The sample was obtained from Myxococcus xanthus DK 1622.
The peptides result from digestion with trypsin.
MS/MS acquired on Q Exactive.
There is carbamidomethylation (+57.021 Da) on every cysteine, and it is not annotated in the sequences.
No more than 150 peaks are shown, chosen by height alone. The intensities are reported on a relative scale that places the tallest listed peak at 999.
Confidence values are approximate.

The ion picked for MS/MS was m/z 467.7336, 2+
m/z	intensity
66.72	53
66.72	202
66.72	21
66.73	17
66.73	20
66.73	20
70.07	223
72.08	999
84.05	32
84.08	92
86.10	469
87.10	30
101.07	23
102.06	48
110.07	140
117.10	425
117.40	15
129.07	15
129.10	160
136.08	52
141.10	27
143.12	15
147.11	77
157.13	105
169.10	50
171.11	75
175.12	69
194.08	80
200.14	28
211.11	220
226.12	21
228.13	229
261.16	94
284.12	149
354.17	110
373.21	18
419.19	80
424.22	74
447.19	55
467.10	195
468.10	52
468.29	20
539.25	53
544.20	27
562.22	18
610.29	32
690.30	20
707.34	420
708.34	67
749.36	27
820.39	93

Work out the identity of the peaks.
70.07: Imm-P, 72.08: Imm-V, 84.05: Imm-Q-NH3, 84.08: Imm-K-NH3, 101.07: Imm-Q, 129.10: y1-H2O, 136.08: Imm-Y, 141.10: internal PA-CO, 147.11: y1, 169.10: internal PA, 200.14: a2, 211.11: b2-NH3, 226.12: internal QP, 228.13: b2, 261.16: y2, 284.12: internal PAD, 354.17: y6(2+), 424.22: y3, 447.19: internal PADY, 539.25: y4, 610.29: y5, 690.30: y6-NH3, 707.34: y6, 708.34: y6 13C

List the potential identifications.
VQPADYNK
Match confidence: very strong, 99%

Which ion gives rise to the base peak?
The identity of the m/z 72.08 peak is Imm-V: the immonium ion of valine.

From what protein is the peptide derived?
Peptidyl-dipeptidase A (MXAN_3581, Q1D6F2), residues 486 to 493.

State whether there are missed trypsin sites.
No missed cleavages.